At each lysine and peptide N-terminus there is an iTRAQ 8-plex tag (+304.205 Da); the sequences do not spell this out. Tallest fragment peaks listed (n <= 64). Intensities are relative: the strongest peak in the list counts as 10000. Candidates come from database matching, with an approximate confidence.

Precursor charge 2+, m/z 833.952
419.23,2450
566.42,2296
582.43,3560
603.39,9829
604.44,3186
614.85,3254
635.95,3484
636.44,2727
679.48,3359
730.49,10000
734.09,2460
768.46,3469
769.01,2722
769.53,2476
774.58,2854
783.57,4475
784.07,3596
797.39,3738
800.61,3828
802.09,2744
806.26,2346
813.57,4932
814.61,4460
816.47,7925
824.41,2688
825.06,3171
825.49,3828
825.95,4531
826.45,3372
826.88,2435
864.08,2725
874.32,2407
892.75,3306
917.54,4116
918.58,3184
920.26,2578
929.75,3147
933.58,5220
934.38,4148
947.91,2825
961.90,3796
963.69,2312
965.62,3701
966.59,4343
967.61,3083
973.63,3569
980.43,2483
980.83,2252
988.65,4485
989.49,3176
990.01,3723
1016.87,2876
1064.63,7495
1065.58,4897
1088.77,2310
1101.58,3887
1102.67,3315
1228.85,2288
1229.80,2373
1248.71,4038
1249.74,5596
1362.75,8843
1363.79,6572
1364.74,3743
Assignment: NFLASQVPFPSR [very strong, 98%]
Monoisotopic mass: 1665.9145 Da
Matched intensity: 26%
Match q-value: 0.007
Protein match: 3-hydroxyacyl-CoA dehydrogenase type-2 (Hsd17b10, O70351)
Residues: 215-226
Protein's organism: Rattus norvegicus
Order taken from the database: S5-Q6, P8-R12
Ion assignments:
y5+: 603.39
b7+: 1064.63
b7+ isotope: 1065.58
y9+: 988.65
y8+: 917.54
y11+: 1248.71
y10+: 1101.58
b6+: 965.62
b3+: 679.48
y10+ isotope: 1102.67
y5+ isotope: 604.44
y9+ isotope: 989.49
precursor-H2O++: 825.06
b1+: 419.23
b2+: 566.42

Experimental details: Taxonomy: Rattus norvegicus. Recorded for this sample: strain: Sprague Dawley; material: primary neonatal cardiomyocytes; treatment: anti-Flag immunoprecipitation; medium: DMEM/F12 with 10% fetal bovine serum; mixed conditions: 3 Flag-MEF2A transfected and 3 non-transfected control IPs. The sample was digested using trypsin. The peptide ions were fragmented by CID; the mass spectrometer was Orbitrap Fusion. Low-resolution MS/MS; allow 0.5 m/z on fragment masses.